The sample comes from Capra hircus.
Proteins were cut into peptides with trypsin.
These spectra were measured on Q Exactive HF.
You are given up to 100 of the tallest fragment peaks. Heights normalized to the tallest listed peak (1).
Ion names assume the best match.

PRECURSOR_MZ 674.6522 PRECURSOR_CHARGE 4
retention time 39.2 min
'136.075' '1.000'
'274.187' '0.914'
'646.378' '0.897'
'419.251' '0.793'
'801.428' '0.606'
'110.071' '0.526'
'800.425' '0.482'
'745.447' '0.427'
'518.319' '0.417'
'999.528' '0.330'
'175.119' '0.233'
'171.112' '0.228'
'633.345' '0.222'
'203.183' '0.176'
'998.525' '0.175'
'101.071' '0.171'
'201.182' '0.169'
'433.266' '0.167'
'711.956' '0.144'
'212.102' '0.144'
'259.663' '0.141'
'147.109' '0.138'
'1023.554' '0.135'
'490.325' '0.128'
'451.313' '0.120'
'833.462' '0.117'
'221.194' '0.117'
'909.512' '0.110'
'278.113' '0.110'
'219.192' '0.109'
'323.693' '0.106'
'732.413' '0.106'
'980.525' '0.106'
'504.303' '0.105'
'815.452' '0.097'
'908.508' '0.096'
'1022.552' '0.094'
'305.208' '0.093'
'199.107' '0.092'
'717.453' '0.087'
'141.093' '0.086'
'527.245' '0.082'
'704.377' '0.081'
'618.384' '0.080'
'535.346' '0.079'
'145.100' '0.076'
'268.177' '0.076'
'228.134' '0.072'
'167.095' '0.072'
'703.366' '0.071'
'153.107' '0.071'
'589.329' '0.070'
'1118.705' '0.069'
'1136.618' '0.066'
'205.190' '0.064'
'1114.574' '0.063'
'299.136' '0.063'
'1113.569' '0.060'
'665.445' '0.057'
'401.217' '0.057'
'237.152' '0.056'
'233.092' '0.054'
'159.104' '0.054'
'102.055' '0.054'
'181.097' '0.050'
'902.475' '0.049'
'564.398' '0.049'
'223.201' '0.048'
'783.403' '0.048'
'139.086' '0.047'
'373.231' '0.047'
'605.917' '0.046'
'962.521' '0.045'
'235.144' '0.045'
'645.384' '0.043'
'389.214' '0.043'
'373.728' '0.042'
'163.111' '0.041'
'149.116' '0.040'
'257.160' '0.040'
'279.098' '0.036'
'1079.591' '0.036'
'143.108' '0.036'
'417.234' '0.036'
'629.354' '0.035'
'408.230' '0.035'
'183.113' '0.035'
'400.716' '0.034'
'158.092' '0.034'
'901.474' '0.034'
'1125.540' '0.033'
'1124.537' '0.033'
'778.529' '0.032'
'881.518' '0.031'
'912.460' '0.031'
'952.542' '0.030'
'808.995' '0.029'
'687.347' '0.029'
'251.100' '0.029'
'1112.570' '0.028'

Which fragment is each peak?
451.313 (y1+ +K(+304.21)) | 564.398 (y2+ +I) | 665.445 (y3+ +T) | 778.529 (y4+ +L) | 605.917 (y5++ +K(+304.21)) | 711.956 (y7++ +PD) | 808.995 (y9++ +GH) | 433.266 (b1+ +(+304.21)-Q) | 504.303 (b2+ +A) | 633.345 (b3+ +E) | 732.413 (b4+ +V) | 833.462 (b5+ +T) | 980.525 (b6+ +F) | 1079.591 (b7+ +V) | 1136.618 (b8+ +G) | 274.187 (y2-NH3++) | 815.452 (b5-H2O+) | 962.521 (b6-H2O+) | 645.384 (internal PDK(+304.21)) | 101.071 (imm Q) | 102.055 (imm E) | 110.071 (imm H) | 305.208 (cleaved tag)

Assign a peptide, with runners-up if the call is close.
1. (+304.21)-QAEVTFVGHPDK(+304.21)LTIK(+304.21) (confidence 0.99)
Likely co-fragmented peptide: (+304.21)-NVQVYNPTPNSLDVR (3+, m/z 674.03): 175.119 (y1+) | 389.214 (y3+) | 518.319 (b2+) | 589.329 (y5+) | 646.378 (b3+) | 703.366 (y6+) | 745.447 (b4+) | 800.425 (y7+) | 908.508 (b5+) | 998.525 (y9+) | 1022.552 (b6+)